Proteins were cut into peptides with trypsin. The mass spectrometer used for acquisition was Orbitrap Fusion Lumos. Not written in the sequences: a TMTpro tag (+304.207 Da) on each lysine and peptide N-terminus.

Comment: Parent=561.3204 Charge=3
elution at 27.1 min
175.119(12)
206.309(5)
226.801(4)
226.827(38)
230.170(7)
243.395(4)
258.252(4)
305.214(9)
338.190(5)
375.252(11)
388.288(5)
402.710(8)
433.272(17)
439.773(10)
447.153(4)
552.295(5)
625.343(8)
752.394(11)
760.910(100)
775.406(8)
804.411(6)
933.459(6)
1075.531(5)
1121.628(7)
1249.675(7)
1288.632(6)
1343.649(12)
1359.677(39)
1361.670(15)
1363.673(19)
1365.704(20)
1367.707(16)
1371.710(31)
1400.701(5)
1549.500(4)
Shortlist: {"QQNEEAAKR": "99%"}
Modified residues: only the fixed ones | Elemental formula: C58[13C]14H122N18[15N]4O23 | Share of listed intensity explained: 20% | Cleavages seen: 6 of 8 | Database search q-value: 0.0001
Fragment matches:
175.119(12) (y1)
206.309(5) (?)
226.801(4) (?)
226.827(38) (?)
230.170(7) (?)
243.395(4) (?)
258.252(4) (?)
305.214(9) (tag ion)
338.190(5) (?)
375.252(11) (y4++)
388.288(5) (?)
402.710(8) (?)
433.272(17) (b1)
439.773(10) (y5++)
447.153(4) (?)
552.295(5) (?)
625.343(8) (y8++)
752.394(11) (?)
760.910(100) (?)
775.406(8) (?)
804.411(6) (b4)
933.459(6) (b5)
1075.531(5) (b7)
1121.628(7) (y7)
1249.675(7) (y8)
1288.632(6) (?)
1343.649(12) (?)
1359.677(39) (?)
1361.670(15) (?)
1363.673(19) (?)
1365.704(20) (?)
1367.707(16) (?)
1371.710(31) (?)
1400.701(5) (?)
1549.500(4) (?)